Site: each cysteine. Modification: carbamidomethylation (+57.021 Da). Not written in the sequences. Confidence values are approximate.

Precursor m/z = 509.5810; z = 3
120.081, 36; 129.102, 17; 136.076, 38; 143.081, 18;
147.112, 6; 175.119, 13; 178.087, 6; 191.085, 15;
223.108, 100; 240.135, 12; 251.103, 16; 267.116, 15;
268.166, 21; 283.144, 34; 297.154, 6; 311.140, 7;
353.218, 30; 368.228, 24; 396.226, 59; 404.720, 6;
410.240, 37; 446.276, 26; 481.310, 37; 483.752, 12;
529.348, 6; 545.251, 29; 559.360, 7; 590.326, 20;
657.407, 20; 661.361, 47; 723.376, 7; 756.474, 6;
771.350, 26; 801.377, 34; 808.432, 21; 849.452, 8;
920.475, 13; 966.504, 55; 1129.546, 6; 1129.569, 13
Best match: SYFYGTFATADRK
Reliability: confident, 99%
Elemental formula: C71H99N17O21
Intensity explained: 47%
Backbone bonds with an ion: 7 of 12
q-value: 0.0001
Source protein: Probable enoyl-CoA hydratase, mitochondrial (LOC113492184, A0A7E5VAL7)
Taxon: Trichoplusia ni
Marked peaks: 120.081 is F immonium | 129.102 is y1-H2O | 136.076 is Y immonium | 147.112 is y1 | 223.108 is a2 | 251.103 is b2 | 283.144 is YF-CO internal | 311.140 is YF internal | 404.720 is y7^2 | 483.752 is y9^2 | 590.326 is y5 | 661.361 is y6 | 808.432 is y7 | 966.504 is y9 | 1129.569 is y10

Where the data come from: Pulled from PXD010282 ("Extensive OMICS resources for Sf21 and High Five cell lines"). Organisms in this study: Spodoptera frugiperda and Trichoplusia ni. Cleavage enzyme: trypsin. The software merged each recognised isotope cluster into one peak at charge 1.